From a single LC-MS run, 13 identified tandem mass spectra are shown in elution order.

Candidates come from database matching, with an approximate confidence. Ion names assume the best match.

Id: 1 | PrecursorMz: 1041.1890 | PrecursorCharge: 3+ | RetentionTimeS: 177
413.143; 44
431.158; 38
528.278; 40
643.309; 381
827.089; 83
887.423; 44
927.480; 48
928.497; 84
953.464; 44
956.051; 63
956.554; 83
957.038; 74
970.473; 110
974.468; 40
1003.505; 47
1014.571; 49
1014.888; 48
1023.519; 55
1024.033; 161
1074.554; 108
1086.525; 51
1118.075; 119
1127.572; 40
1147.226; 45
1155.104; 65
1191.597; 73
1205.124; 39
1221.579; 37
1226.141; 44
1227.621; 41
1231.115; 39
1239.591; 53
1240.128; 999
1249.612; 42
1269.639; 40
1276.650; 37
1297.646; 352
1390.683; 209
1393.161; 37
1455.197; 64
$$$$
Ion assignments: int. EWD-H2O 413.143, int. EWD 431.158, b4 528.278, b5 643.309, b7 887.423, y25^3+ 970.473, b8 974.468, y18^2+ 1024.033, y19^2+ 1074.554, y20^2+ 1118.075, y21^2+ 1191.597, y22-H2O^2+ 1231.115, y22^2+ 1240.128, y23^2+ 1297.646, y24^2+ 1390.683, y25^2+ 1455.197
Proposed peptide: LVEWDPFSTPIITEVEGVCNFKDVIDR
Match probability: 90%
Share of listed intensity explained: 69%
Precursor neutral mass: 3120.545 Da

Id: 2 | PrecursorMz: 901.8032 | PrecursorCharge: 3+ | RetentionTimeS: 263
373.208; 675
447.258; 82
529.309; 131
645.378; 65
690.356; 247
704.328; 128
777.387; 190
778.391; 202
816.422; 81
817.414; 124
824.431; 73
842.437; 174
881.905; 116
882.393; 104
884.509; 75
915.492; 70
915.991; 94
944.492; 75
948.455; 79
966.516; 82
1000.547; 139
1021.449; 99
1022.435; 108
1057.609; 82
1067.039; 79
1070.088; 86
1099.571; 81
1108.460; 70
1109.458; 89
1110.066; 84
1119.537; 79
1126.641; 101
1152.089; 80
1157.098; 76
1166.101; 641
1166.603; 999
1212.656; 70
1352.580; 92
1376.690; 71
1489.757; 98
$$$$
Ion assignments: y3 373.208, y6 704.328, y7 817.414, b9-H2O 824.431, b9 842.437, y8 948.455, b12 1099.571, b13 1212.656
Proposed peptide: SALQNAASVSGLLLTTEVMICDIPEK
Match probability: 90%
Share of listed intensity explained: 23%
Precursor neutral mass: 2702.388 Da

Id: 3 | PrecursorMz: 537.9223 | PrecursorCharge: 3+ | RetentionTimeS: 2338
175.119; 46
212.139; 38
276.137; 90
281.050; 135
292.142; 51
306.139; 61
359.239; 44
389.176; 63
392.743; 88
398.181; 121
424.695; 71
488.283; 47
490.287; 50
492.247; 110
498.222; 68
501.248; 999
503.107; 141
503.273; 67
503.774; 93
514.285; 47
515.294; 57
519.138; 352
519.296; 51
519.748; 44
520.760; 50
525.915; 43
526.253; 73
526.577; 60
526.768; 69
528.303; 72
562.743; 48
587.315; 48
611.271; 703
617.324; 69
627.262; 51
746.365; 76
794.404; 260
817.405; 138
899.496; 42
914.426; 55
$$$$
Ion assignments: y1 175.119, b5^2+ 306.139, y3 359.239, b7-H2O^2+ 389.176, b7^2+ 398.181, b8-H2O^2+ 424.695, y4 488.283, y9-H2O^2+ 492.247, b9^2+ 498.222, y9^2+ 501.248, b10^2+ 562.743, b5 611.271, y5 617.324, b11^2+ 627.262, y6 746.365, y7 817.405
Proposed peptide: MRGEHPSAEEEALR
Match probability: 99%
Share of listed intensity explained: 57%
Precursor neutral mass: 1610.745 Da

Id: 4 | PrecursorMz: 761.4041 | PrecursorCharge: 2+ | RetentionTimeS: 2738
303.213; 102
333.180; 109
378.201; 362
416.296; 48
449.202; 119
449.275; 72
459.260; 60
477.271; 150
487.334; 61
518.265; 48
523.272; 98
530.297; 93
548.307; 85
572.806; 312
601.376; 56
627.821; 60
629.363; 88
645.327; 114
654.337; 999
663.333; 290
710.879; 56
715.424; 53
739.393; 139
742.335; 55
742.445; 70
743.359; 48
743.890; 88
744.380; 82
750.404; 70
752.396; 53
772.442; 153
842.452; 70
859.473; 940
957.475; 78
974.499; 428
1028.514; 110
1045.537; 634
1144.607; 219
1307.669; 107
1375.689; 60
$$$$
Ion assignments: y2 303.213, b3 378.201, y3 416.296, int. YVAD 449.202, a4 449.275, b4-H2O 459.260, b4 477.271, y4 487.334, y10^2+ 523.272, b5-H2O 530.297, b5 548.307, y11^2+ 572.806, y5 601.376, b6-H2O 645.327, y12^2+ 654.337, b6 663.333, y13^2+ 710.879, y6 715.424, p-H2O^2+ 752.396, y7 772.442, y8-NH3 842.452, y8 859.473, y9-NH3 957.475, y9 974.499, y10-NH3 1028.514, y10 1045.537, y11 1144.607, y12 1307.669, b13 1375.689
Proposed peptide: TLYVADSGNNAIRK
Match probability: 99%
Share of listed intensity explained: 87%
Precursor neutral mass: 1520.794 Da

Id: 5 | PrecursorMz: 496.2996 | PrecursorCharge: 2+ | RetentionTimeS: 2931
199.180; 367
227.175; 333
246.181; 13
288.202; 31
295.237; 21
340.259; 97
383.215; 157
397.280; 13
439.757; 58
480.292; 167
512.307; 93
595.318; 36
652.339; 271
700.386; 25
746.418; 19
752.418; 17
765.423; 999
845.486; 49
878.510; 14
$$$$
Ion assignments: a2 199.180, b2 227.175, y2 246.181, b3 340.259, y7^2+ 383.215, b4 397.280, y8^2+ 439.757, y4 480.292, b5 512.307, y5 595.318, y6 652.339, b7 746.418, y7 765.423, b8 845.486, y8 878.510
Proposed peptide: IILGDPHVK
Match probability: 99%
Share of listed intensity explained: 97%
Precursor neutral mass: 990.585 Da

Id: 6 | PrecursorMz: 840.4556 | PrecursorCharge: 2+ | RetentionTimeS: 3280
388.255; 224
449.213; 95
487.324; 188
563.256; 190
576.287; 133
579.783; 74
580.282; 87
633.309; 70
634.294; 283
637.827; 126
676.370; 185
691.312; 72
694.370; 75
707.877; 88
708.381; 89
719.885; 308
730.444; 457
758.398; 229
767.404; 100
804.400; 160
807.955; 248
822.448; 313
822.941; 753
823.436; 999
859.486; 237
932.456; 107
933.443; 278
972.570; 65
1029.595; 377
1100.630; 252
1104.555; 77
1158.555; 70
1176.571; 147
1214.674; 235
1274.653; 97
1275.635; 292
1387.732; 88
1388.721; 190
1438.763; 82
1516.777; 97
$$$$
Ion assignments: y3 388.255, b4-NH3 449.213, y4 487.324, b5-NH3 563.256, b5 580.282, b6-H2O 633.309, b6-NH3 634.294, b13-H2O^2+ 637.827, y13^2+ 676.370, b7-NH3 691.312, b14-H2O^2+ 694.370, y14^2+ 719.885, y7 730.444, b15-H2O^2+ 758.398, b15^2+ 767.404, b8-NH3 804.400, y8 859.486, b9-H2O 932.456, b9-NH3 933.443, y9 972.570, y10 1029.595, y11 1100.630, b12-NH3 1176.571, y12 1214.674, b13-H2O 1274.653, b13-NH3 1275.635, b14-H2O 1387.732, b14-NH3 1388.721, y14 1438.763, b15-NH3 1516.777
Proposed peptide: QISHNAGLEGSVVLQK
Match probability: 99%
Share of listed intensity explained: 65%
Precursor neutral mass: 1678.897 Da

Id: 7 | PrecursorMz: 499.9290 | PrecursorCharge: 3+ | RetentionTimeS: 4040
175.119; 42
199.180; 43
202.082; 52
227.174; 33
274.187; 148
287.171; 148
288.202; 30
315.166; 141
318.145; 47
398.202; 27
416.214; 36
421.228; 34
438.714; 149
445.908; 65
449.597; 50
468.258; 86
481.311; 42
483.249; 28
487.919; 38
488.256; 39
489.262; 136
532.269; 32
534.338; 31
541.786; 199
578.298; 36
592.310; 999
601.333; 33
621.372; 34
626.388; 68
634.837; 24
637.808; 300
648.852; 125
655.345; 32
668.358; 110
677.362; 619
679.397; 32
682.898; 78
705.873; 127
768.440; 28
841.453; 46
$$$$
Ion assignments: y1 175.119, b3 202.082, a4 287.171, b4 315.166, b5-H2O 398.202, b5 416.214, y8-H2O^2+ 483.249, y9^2+ 541.786, y10^2+ 592.310, y11^2+ 648.852, y12-H2O^2+ 668.358, y12^2+ 677.362, y13^2+ 705.873
Proposed peptide: SGGLTVTTAEMFKR
Match probability: 90%
Share of listed intensity explained: 61%
Precursor neutral mass: 1496.765 Da

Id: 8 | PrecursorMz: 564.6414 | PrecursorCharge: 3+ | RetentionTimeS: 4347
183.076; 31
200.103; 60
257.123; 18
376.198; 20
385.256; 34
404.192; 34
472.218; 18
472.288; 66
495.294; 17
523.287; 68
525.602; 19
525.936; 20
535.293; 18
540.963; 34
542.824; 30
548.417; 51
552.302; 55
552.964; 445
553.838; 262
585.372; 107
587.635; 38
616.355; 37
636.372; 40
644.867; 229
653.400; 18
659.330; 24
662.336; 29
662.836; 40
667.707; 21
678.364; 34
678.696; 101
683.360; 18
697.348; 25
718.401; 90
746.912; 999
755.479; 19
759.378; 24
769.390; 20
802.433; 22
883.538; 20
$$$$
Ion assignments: b2-NH3 183.076, b2 200.103, b3 257.123, a4 376.198, b4 404.192, y16^3+ 540.963, y11^2+ 542.824, y12^2+ 616.355, y13^2+ 644.867, y14^2+ 718.401, y15^2+ 746.912, y16-NH3^2+ 802.433
Proposed peptide: AQGFGFAPVSVADAVKK
Match probability: 90%
Share of listed intensity explained: 49%
Precursor neutral mass: 1690.902 Da

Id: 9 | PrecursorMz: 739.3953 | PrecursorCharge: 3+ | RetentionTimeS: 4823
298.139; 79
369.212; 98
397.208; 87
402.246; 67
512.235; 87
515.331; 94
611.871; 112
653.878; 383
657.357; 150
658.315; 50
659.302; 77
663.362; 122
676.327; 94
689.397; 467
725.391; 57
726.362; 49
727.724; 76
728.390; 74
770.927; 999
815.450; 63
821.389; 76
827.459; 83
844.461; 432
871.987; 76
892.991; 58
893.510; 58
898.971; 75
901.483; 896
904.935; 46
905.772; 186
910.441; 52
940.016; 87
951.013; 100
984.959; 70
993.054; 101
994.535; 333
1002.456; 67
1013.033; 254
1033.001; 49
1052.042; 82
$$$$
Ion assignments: b3-H2O 298.139, b4-H2O 397.208, b5-NH3 512.235, y11^2+ 653.878, b6-H2O 658.315, b6-NH3 659.302, y17^3+ 663.362, b6 676.327, y12^2+ 689.397, y13^2+ 770.927, b7-H2O 821.389, y14^2+ 844.461, y15^2+ 901.483, b8 910.441, y16^2+ 951.013, y17^2+ 994.535, y18^2+ 1052.042
Proposed peptide: IDSVNFYAPATEHIKEIIR
Match probability: 90%
Share of listed intensity explained: 68%
Precursor neutral mass: 2215.164 Da

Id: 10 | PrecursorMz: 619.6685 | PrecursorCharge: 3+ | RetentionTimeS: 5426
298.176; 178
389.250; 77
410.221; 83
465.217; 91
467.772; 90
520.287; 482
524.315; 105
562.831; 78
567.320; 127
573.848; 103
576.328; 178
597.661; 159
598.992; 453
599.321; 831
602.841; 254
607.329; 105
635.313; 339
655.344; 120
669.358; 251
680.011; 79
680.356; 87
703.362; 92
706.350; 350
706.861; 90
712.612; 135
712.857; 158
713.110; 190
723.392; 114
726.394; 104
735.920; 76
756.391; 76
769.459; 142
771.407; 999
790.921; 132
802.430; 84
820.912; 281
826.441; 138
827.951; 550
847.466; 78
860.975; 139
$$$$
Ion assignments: b3-H2O 298.176, y7^2+ 410.221, y4 520.287, b10-H2O^2+ 567.320, b10^2+ 576.328, b11-H2O^2+ 602.841, y5 635.313, b12^2+ 669.358, y6 706.350, y13^2+ 771.407, y14^2+ 827.951
Proposed peptide: TTIPFHLEVLADPTFR
Match probability: 90%
Share of listed intensity explained: 46%
Precursor neutral mass: 1855.984 Da

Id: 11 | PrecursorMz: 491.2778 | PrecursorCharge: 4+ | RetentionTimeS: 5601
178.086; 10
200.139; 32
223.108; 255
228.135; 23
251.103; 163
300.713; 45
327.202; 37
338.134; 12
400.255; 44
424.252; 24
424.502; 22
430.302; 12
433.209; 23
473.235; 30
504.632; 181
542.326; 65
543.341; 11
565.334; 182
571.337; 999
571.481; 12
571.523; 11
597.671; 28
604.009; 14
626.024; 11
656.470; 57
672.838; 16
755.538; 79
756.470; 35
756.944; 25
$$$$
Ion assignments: y3-NH3^2+ 200.139, a2 223.108, b2 251.103, y5^2+ 300.713, b3 338.134, y10^3+ 400.255, b4-H2O 433.209, y13^3+ 504.632, y14^3+ 542.326, y9^2+ 543.341, y15^3+ 571.337, b12-H2O^2+ 672.838
Proposed peptide: SYSLPSEIKELDAILKR
Match probability: 90%
Share of listed intensity explained: 75%
Precursor neutral mass: 1961.082 Da

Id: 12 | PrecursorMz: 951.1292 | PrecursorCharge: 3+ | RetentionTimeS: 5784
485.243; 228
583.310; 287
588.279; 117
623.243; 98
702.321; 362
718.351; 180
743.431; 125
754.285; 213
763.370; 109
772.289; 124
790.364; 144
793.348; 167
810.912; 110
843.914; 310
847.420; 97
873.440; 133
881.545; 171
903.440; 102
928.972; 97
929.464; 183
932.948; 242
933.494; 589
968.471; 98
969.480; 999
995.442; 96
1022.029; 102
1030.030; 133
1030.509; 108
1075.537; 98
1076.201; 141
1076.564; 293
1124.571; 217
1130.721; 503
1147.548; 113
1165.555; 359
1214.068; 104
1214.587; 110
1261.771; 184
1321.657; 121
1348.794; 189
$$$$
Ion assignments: y8^2+ 485.243, y4 588.279, y5 702.321, b6 793.348, y15^2+ 843.914, y17^2+ 928.972, y8 969.480, b8 995.442, y19^2+ 1030.030, b10-H2O 1147.548, b10 1165.555
Proposed peptide: TFETWQTTGIGFALSNQPGINYYSR
Match probability: 90%
Share of listed intensity explained: 37%
Precursor neutral mass: 2850.366 Da

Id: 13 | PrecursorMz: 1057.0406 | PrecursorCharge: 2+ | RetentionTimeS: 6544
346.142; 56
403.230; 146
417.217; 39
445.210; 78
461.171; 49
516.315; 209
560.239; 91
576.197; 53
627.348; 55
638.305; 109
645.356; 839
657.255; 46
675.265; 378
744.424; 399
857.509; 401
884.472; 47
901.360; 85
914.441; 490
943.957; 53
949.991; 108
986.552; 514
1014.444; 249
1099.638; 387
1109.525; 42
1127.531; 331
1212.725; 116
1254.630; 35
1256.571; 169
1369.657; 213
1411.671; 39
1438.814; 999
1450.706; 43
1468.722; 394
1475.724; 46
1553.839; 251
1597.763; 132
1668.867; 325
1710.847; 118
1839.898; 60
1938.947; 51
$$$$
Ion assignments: b3 346.142, y3 403.230, a4 417.217, b4 445.210, int. DMVD 461.171, y4 516.315, b5 560.239, y5-H2O 627.348, y5 645.356, b6-H2O 657.255, b6 675.265, y6 744.424, y7 857.509, y15^2+ 884.472, b8 901.360, y16^2+ 949.991, y8 986.552, b9 1014.444, y9 1099.638, b10-H2O 1109.525, b10 1127.531, y10 1212.725, b11 1256.571, b12 1369.657, y12 1438.814, b13-H2O 1450.706, b13 1468.722, y13 1553.839, b14 1597.763, y14 1668.867, b15 1710.847, b16 1839.898, b17 1938.947
Proposed peptide: VDMVDDPELLELVELEVR
Match probability: 99%
Share of listed intensity explained: 90%
Precursor neutral mass: 2112.067 Da

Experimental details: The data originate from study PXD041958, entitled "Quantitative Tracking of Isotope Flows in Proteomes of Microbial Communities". Chemoautotrophic acid mine drainage biofilms grown in laboratory bioreactors with (15NH4)2SO4 as nitrogen source; whole-cell protein extract digested and analysed by LC-MS/MS on an LTQ Orbitrap Velos with Orbitrap MS2. Experimental condition: organism: acid mine drainage microbial community; material: biofilm; time: time point 0; setting: laboratory bioreactor, 40 °C, aerobic. Digestion protease: trypsin. Measured on LTQ Orbitrap Velos (CID).